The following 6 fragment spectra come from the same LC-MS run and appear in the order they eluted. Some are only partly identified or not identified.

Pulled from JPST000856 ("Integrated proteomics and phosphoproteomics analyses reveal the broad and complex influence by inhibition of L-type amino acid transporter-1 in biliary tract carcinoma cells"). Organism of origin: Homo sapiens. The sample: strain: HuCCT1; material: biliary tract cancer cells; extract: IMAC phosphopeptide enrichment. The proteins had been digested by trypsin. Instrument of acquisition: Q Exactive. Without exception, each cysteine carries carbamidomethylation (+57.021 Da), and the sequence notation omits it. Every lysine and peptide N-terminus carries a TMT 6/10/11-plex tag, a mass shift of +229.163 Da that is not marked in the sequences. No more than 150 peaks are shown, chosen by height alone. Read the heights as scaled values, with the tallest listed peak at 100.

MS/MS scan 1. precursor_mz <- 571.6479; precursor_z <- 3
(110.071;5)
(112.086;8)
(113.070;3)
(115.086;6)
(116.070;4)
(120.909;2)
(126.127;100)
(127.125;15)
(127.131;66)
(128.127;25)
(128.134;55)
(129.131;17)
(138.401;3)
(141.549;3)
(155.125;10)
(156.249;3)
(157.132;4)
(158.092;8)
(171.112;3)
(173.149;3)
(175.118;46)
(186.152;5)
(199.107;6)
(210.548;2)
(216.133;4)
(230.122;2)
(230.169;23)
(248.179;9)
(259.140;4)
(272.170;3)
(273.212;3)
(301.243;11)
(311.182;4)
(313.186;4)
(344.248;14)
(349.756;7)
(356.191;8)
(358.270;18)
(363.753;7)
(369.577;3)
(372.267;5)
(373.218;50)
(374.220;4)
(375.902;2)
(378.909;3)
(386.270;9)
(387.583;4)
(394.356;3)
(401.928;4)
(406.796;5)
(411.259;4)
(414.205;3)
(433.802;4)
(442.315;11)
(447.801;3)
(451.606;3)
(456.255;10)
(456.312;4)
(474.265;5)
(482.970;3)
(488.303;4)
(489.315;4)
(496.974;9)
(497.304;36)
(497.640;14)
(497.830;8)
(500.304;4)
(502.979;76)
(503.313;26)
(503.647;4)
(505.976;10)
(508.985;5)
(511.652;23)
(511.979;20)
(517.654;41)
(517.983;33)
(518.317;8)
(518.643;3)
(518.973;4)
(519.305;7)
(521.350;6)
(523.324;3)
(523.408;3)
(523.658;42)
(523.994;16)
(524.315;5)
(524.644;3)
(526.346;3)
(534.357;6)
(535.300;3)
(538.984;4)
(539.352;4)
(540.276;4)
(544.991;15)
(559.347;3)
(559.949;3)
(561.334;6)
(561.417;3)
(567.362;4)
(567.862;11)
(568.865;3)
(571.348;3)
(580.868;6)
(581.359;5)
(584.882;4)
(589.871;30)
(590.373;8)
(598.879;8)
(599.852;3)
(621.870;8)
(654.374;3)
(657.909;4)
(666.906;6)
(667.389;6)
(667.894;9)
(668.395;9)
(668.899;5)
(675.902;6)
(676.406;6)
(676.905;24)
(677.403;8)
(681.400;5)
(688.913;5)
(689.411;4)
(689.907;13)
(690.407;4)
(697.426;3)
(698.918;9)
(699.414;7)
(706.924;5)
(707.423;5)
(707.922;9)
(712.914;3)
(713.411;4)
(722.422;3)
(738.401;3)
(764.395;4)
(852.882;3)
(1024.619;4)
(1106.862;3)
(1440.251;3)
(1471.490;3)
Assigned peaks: y1 +R 175.118 | y3 +PT 373.218 | b1 +R 386.270 | b2^2 +K 372.267 | b4^2 +PA 456.312 | y1-NH3 158.092 | y2-NH3 259.140 | y3-NH3 356.191 | y4-H3PO4 456.255 | b2-NH3^2 363.753 | b4-NH3^2 447.801 | b7-H3PO4^2 621.870 | precursor-H3PO4^3 538.984 | imm. R-NH3 112.086 | cleaved tag 230.169 | reporter 126.127 | reporter 127.125 | reporter 127.131 | reporter 128.127 | reporter 128.134 | reporter 129.131 | y3 13C 374.220
Match: RKPAM(+15.99)TT(+79.97)PTR
Reliability: 0.80
Could also be: RKPAM(+15.99)T(+79.97)TPTR (0.15)
Source protein: Protein SCAF11 (SCAF11, Q99590) | Position in protein: 312-321

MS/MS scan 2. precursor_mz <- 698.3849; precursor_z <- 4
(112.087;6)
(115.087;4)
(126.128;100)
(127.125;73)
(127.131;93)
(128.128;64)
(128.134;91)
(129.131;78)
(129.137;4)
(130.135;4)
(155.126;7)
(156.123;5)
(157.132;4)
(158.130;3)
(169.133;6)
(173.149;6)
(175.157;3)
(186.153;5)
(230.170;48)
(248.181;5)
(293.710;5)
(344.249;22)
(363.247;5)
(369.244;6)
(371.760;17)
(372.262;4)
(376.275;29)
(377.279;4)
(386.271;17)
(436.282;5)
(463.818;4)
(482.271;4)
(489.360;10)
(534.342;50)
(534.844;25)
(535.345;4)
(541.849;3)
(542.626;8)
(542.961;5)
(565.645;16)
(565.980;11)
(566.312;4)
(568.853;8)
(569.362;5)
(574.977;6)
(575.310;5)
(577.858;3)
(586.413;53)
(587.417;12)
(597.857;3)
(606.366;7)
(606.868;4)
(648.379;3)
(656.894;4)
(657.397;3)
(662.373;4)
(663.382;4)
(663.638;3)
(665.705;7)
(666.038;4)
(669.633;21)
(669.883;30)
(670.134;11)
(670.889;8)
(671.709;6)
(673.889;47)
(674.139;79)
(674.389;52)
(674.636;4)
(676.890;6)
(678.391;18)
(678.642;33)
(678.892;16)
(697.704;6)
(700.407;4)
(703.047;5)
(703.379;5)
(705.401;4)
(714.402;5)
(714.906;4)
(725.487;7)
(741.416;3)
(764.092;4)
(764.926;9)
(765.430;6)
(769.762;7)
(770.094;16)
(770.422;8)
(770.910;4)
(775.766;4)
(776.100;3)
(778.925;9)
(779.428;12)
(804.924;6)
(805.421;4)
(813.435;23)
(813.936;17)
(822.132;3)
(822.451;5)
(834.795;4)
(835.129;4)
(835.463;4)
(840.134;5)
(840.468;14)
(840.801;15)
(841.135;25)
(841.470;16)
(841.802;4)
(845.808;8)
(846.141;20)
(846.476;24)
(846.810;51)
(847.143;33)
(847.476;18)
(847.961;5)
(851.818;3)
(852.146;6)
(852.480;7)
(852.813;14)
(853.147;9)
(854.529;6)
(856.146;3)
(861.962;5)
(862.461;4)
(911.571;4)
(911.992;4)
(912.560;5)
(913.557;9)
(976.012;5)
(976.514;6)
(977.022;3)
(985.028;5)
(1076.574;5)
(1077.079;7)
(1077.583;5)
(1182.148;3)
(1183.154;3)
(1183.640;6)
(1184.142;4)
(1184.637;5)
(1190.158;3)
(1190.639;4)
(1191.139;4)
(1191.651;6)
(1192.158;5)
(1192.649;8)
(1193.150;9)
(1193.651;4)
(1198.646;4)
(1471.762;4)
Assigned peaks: y1 +K 376.275 | y2 +L 489.360 | y3 +P 586.413 | y3^2 293.710 | y4^2 +R 371.760 | y5^2 +E 436.282 | y7^2 +PV 534.342 | b1 +R 386.271 | b5^2 541.849 | b6^2 +E 606.366 | b8^2 +ES 714.402 | b9^2 +E 778.925 | y4-NH3 725.487 | y4-NH3^2 363.247 | y5-NH3 854.529 | y8-H3PO4^2 568.853 | y10-H3PO4^2 676.890 | y11-H3PO4^2 741.416 | b6-NH3^2 597.857 | b7-NH3^2 662.373 | b8-H2O^2 705.401 | b10-H3PO4^2 813.435 | b11-H3PO4^2 861.962 | b13-H3PO4^2 976.012 | precursor-H3PO4^4 673.889 | internal PVER 482.271 | internal PNK 569.362 | imm. R-NH3 112.087 | cleaved tag 230.170 | reporter 126.128 | reporter 127.125 | reporter 127.131 | reporter 128.128 | reporter 128.134 | reporter 129.131 | reporter 129.137 | reporter 130.135 | y4^2 13C 372.262 | y1 13C 377.279 | y7^2 13C 534.844 | y7^2 13C2 535.345 | y3 13C 587.417 | b6^2 13C 606.868 | precursor-H3PO4^4 13C 674.139 | precursor-H3PO4^4 13C2 674.389 | precursor-H3PO4^4 13C3 674.636 | b8^2 13C 714.906 | b9^2 13C 779.428 | b10-H3PO4^2 13C 813.936 | b11-H3PO4^2 13C 862.461 | b13-H3PO4^2 13C 976.514 | b13-H3PO4^2 13C2 977.022
Match: RPNKQEESES(+79.97)PVERPLK
Reliability: 0.95
Could also be: n/a
Bond coverage: 11 of 16 | Source protein: SRSF protein kinase 1 (SRPK1, Q96SB4) | Position in protein: 302-318

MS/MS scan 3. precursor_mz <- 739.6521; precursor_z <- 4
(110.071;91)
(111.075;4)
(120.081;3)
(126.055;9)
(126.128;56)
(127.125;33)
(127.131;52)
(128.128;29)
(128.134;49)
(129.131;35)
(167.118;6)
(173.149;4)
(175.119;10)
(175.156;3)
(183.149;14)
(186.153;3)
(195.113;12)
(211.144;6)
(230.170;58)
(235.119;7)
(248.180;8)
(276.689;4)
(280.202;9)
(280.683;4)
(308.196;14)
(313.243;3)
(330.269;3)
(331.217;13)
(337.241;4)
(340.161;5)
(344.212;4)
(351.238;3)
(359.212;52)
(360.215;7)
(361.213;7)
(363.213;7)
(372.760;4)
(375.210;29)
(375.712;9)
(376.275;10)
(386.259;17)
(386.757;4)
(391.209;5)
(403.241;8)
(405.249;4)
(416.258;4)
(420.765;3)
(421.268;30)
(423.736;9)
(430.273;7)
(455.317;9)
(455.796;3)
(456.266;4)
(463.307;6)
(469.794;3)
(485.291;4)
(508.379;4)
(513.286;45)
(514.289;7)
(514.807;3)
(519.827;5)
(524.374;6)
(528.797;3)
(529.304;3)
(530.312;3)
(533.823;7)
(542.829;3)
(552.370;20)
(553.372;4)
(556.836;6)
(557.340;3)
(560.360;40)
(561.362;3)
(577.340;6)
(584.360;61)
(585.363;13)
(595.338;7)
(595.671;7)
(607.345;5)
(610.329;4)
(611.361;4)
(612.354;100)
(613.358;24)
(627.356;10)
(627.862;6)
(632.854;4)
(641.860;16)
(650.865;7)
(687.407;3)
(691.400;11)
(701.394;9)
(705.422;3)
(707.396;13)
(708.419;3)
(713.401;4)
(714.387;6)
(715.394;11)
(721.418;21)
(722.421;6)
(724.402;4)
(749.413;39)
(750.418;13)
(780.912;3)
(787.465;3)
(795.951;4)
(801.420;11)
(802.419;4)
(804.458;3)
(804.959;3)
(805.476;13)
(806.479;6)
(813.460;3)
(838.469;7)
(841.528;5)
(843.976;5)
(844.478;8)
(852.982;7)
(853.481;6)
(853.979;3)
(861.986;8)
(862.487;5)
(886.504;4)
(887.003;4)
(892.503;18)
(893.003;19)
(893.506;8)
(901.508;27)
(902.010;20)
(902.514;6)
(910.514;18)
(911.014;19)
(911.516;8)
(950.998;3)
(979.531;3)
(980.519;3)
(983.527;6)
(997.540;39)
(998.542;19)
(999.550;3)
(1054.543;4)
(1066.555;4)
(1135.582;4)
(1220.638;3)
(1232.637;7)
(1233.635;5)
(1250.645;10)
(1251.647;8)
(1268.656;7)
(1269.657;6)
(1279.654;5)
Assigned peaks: y1 +R 175.119 | y3 +QL 416.258 | y5 +PN 627.356 | y6 +S 714.387 | y7 +S 801.420 | y9 +PV 997.540 | b1 +E 359.212 | b2 +P 456.266 | b3 +G 513.286 | b4 +V 612.354 | b5 +H 749.413 | b5^2 375.210 | b6^2 +P 423.736 | y5-NH3 610.329 | y9-H2O 979.531 | y9-NH3 980.519 | y10-H3PO4 1066.555 | y13-H3PO4^2 804.458 | y14-H3PO4^2 852.982 | y15-H3PO4^2 901.508 | a1 331.217 | a3 485.291 | a4 584.360 | a5 721.418 | internal PP-CO 167.118 | internal PI-CO 183.149 | internal PP 195.113 | internal PI 211.144 | internal HP 235.119 | internal PPI 308.196 | internal PNQ 340.161 | internal PGVH 391.209 | internal PPIP 405.249 | internal PK 455.317 | internal PPK 552.370 | imm. H 110.071 | cleaved tag 230.170 | reporter 126.128 | reporter 127.125 | reporter 127.131 | reporter 128.128 | reporter 128.134 | reporter 129.131 | imm. H 13C 111.075 | b1 13C 360.215 | b5^2 13C 375.712 | b3 13C 514.289 | internal PPK 13C 553.372 | a4 13C 585.363 | b4 13C 613.358 | a5 13C 722.421 | b5 13C 750.418 | y7 13C 802.419 | y13-H3PO4^2 13C 804.959 | y14-H3PO4^2 13C 853.481 | y14-H3PO4^2 13C2 853.979 | y15-H3PO4^2 13C 902.010 | y15-H3PO4^2 13C2 902.514 | y9 13C 998.542 | y9 13C2 999.550
Match: EPGVHPPIPPKPSS(+79.97)PVSSPNQLR
Reliability: 0.90
Could also be: EPGVHPPIPPKPS(+79.97)SPVSSPNQLR (0.10)
Bond coverage: 12 of 22 | Source protein: Sciellin (SCEL, O95171) | Position in protein: 183-205

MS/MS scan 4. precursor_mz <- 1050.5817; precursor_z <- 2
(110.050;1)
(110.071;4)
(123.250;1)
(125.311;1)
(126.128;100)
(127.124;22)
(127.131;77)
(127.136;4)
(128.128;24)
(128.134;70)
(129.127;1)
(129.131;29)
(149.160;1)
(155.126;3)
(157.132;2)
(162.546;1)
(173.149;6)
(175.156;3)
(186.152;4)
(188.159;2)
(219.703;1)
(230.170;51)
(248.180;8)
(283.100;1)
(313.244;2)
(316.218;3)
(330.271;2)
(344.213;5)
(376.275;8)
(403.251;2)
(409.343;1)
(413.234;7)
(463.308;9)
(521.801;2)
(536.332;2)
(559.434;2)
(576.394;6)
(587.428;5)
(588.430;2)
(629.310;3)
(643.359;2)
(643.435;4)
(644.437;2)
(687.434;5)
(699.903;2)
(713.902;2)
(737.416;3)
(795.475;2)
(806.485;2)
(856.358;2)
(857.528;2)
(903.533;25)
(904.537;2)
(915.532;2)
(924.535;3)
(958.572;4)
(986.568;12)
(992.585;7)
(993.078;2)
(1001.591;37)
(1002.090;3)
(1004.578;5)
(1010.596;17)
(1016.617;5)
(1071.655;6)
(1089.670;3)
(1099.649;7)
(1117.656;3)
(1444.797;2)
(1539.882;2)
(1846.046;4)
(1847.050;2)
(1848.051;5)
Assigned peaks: y1 +K 376.275 | y2 +S 463.308 | y3 +L 576.394 | y5 +TE 806.485 | y6 +P 903.533 | y7 +L 1016.617 | y8^2 +K 687.434 | y10^2 +SE 795.475 | b1 +N 344.213 | b2-H3PO4 413.234 | b4-H3PO4 629.310 | b5-H3PO4 986.568 | b6-H3PO4 1099.649 | b9-H3PO4^2 713.902 | b10-H3PO4 1539.882 | a1 316.218 | precursor-H3PO4^2 1001.591 | cleaved tag 230.170 | reporter 126.128 | reporter 127.124 | reporter 127.131 | reporter 127.136 | reporter 128.128 | reporter 128.134 | reporter 129.127 | reporter 129.131 | y6 13C 904.537 | precursor-H3PO4^2 13C 1002.090
Match: NS(+79.97)SEKLPTELSK
Reliability: 0.95
Could also be: n/a
Bond coverage: 9 of 11 | Source protein: Coilin (COIL, P38432) | Position in protein: 270-281

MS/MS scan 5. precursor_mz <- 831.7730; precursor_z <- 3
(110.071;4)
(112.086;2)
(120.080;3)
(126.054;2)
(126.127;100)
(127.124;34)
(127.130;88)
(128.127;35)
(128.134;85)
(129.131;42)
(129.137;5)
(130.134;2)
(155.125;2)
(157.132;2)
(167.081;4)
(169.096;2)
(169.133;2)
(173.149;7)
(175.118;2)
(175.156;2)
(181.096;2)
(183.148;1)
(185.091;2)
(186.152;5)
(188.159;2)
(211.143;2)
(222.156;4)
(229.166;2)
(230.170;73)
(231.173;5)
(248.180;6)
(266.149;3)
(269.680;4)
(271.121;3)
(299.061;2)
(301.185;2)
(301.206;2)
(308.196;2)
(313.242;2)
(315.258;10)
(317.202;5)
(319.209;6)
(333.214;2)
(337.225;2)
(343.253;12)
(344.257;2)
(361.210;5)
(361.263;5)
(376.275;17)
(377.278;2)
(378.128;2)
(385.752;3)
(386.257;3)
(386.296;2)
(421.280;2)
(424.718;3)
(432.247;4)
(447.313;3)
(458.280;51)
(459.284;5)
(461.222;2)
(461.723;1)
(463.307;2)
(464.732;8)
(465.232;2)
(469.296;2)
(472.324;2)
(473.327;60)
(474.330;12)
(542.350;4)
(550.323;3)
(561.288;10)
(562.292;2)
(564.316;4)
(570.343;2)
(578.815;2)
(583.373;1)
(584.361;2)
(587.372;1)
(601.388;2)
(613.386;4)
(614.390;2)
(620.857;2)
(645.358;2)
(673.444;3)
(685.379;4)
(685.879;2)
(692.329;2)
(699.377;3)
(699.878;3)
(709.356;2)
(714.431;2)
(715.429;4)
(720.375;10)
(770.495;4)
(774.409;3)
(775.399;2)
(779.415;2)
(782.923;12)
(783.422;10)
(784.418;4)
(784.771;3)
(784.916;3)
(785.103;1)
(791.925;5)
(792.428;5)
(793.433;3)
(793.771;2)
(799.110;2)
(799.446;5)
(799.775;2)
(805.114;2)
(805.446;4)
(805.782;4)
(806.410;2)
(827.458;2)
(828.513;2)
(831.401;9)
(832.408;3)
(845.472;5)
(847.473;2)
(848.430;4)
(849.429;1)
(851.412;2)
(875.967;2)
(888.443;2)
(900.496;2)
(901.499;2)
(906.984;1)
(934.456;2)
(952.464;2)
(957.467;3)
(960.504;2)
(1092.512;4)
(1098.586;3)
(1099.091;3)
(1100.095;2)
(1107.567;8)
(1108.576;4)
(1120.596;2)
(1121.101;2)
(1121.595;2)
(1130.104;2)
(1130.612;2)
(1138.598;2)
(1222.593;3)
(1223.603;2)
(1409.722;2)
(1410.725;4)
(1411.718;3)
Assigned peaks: y1 +K 376.275 | y2 +P 473.327 | y3 +Q 601.388 | y4 +N 715.429 | y5 +I 828.513 | b1 +M 361.210 | b2 +A 432.247 | b3 +E 561.288 | b4 +M 692.329 | b5 +R 848.430 | b5^2 424.718 | b10^2 699.377 | y3-H2O 583.373 | y3-NH3 584.361 | y8-H3PO4^2 564.316 | y9-H3PO4^2 620.857 | b6-NH3^2 464.732 | b8-NH3 1138.598 | a1 333.214 | precursor-H3PO4^3 799.110 | internal PPL 308.196 | internal PPLI 421.280 | internal PPLIE 550.323 | imm. R-NH3 112.086 | cleaved tag 230.170 | reporter 126.127 | reporter 127.124 | reporter 127.130 | reporter 128.127 | reporter 128.134 | reporter 129.131 | reporter 129.137 | reporter 130.134 | cleaved tag 13C 231.173 | y1 13C 377.278 | b6-NH3^2 13C 465.232 | y2 13C 474.330 | b3 13C 562.292 | b10^2 13C 699.878 | precursor-H3PO4^3 13C 799.446 | precursor-H3PO4^3 13C2 799.775 | b5 13C 849.429
Match: MAEMRPPLIETS(+79.97)INQPK
Reliability: 0.50
Could also be: MAEMRPPLIET(+79.97)SINQPK (0.50)
Source protein: Erbin (ERBIN, Q96RT1) | Position in protein: 609-625

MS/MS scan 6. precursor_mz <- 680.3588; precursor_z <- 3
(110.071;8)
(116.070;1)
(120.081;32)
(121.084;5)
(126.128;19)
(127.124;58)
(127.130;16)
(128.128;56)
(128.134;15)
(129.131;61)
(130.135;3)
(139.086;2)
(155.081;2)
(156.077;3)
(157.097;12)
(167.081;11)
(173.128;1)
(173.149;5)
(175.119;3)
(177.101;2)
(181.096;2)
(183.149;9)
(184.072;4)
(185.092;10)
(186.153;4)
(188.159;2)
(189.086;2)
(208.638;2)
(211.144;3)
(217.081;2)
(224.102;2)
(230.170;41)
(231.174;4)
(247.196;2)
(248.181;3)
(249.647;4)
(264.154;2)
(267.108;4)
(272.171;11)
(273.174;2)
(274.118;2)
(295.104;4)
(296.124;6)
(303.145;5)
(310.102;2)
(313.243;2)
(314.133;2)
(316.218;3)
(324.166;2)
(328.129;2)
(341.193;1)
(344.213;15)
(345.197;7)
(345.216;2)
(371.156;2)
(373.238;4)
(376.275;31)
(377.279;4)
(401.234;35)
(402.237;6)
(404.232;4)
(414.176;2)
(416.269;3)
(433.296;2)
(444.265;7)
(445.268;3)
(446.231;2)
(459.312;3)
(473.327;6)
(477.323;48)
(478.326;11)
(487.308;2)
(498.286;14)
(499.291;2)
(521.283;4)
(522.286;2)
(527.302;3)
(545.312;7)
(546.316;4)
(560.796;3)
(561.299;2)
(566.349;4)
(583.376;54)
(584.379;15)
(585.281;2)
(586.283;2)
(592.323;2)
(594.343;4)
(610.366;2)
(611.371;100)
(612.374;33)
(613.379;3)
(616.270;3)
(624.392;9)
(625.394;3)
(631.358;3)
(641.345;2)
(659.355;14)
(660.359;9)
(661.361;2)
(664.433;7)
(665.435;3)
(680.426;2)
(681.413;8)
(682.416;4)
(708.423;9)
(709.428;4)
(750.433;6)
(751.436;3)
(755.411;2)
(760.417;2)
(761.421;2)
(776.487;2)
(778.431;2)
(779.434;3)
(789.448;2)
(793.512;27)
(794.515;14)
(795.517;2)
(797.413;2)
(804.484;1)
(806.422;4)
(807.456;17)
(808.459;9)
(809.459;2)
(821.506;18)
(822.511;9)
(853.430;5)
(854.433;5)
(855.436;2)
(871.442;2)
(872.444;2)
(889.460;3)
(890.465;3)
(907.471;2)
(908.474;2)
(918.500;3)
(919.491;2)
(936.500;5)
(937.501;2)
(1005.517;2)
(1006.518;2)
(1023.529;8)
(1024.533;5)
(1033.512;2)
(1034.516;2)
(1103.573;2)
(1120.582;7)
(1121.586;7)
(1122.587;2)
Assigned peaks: y1 +K 376.275 | y2 +T 477.323 | y3 +F 624.392 | b1 +N 344.213 | b2 +G 401.234 | b3 +P 498.286 | b4 +L 611.371 | b5 +P 708.423 | b6 +I 821.506 | y2-H2O 459.312 | y5-H3PO4 750.433 | y6-H3PO4 807.456 | y6-H3PO4^2 404.232 | y7-H3PO4 936.500 | y8-H3PO4 1023.529 | y9-H3PO4 1120.582 | y9-H3PO4^2 560.796 | b4-NH3 594.343 | b6-NH3 804.484 | a1 316.218 | a2 373.238 | a4 583.376 | a5 680.426 | a6 793.512 | internal GP 155.081 | internal PS-CO 157.097 | internal PS-H2O 167.081 | internal PL-CO 183.149 | internal PS 185.092 | internal SE-CO 189.086 | internal PL 211.144 | internal SE 217.081 | internal PSE-H2O 296.124 | internal PSE 314.133 | internal PSEG 371.156 | imm. F 120.081 | cleaved tag 230.170 | reporter 126.128 | reporter 127.124 | reporter 127.130 | reporter 128.128 | reporter 128.134 | reporter 129.131 | reporter 130.135 | imm. F 13C 121.084 | cleaved tag 13C 231.174 | b1 13C 345.216 | y1 13C 377.279 | b2 13C 402.237 | y2 13C 478.326 | b3 13C 499.291 | y9-H3PO4^2 13C 561.299 | a4 13C 584.379 | b4 13C 612.374 | b4 13C2 613.379 | y3 13C 625.394 | b5 13C 709.428 | y5-H3PO4 13C 751.436 | a6 13C 794.515 | a6 13C2 795.517 | y6-H3PO4 13C 808.459 | y6-H3PO4 13C2 809.459 | b6 13C 822.511 | y7-H3PO4 13C 937.501 | y8-H3PO4 13C 1024.533 | y9-H3PO4 13C 1121.586 | y9-H3PO4 13C2 1122.587
Match: NGPLPIPSEGS(+79.97)GFTK
Reliability: 0.98
Could also be: n/a
Bond coverage: 9 of 14 | Source protein: Proteasome adapter and scaffold protein ECM29 (ECPAS, Q5VYK3) | Position in protein: 823-837